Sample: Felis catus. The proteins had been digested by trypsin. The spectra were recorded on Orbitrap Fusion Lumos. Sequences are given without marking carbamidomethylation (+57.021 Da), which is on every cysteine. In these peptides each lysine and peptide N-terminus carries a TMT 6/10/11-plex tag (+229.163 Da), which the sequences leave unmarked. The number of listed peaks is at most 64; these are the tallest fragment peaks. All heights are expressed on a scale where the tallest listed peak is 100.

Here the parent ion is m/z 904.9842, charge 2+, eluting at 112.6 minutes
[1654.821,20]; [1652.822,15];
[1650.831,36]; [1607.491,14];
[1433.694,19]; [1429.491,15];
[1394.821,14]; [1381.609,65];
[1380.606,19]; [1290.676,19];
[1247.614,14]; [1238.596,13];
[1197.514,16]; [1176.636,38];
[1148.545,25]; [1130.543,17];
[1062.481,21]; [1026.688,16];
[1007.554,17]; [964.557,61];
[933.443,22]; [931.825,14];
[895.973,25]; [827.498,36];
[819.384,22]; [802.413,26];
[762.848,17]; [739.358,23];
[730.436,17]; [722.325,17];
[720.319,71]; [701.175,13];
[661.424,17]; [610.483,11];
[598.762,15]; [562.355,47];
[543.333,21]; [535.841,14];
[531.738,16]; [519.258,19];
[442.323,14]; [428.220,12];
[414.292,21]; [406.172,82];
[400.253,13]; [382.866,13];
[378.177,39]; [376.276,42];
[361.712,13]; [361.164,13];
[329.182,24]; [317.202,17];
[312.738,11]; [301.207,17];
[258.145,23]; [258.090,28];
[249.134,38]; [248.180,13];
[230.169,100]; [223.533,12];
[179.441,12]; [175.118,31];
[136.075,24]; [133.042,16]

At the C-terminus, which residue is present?
The residue is lysine (K).

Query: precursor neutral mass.
Evaluating 2 × (m/z − 1.00728) gives 1807.954 Da.

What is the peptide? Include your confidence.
{"ALESGDMNTVWK": "confident"}

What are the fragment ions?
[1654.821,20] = n/a; [1652.822,15] = n/a;
[1650.831,36] = n/a; [1607.491,14] = n/a;
[1433.694,19] = b11; [1429.491,15] = n/a;
[1394.821,14] = n/a; [1381.609,65] = n/a;
[1380.606,19] = n/a; [1290.676,19] = n/a;
[1247.614,14] = b10; [1238.596,13] = n/a;
[1197.514,16] = n/a; [1176.636,38] = n/a;
[1148.545,25] = b9; [1130.543,17] = b9-H2O;
[1062.481,21] = n/a; [1026.688,16] = n/a;
[1007.554,17] = y6; [964.557,61] = n/a;
[933.443,22] = n/a; [931.825,14] = n/a;
[895.973,25] = precursor-H2O²⁺; [827.498,36] = n/a;
[819.384,22] = n/a; [802.413,26] = b6;
[762.848,17] = n/a; [739.358,23] = n/a;
[730.436,17] = n/a; [722.325,17] = n/a;
[720.319,71] = n/a; [701.175,13] = n/a;
[661.424,17] = y3; [610.483,11] = n/a;
[598.762,15] = n/a; [562.355,47] = y2;
[543.333,21] = b3; [535.841,14] = n/a;
[531.738,16] = n/a; [519.258,19] = n/a;
[442.323,14] = n/a; [428.220,12] = n/a;
[414.292,21] = b2; [406.172,82] = n/a;
[400.253,13] = n/a; [382.866,13] = n/a;
[378.177,39] = n/a; [376.276,42] = y1;
[361.712,13] = n/a; [361.164,13] = n/a;
[329.182,24] = n/a; [317.202,17] = n/a;
[312.738,11] = n/a; [301.207,17] = b1;
[258.145,23] = n/a; [258.090,28] = n/a;
[249.134,38] = n/a; [248.180,13] = n/a;
[230.169,100] = whole tag; [223.533,12] = n/a;
[179.441,12] = n/a; [175.118,31] = n/a;
[136.075,24] = n/a; [133.042,16] = n/a

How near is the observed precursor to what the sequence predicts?
The error is -0.3 ppm relative to the theoretical m/z of 904.9845.

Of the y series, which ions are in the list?
y1, y2, y3 and y6.

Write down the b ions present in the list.
b1, b2, b3, b6, b9, b10 and b11.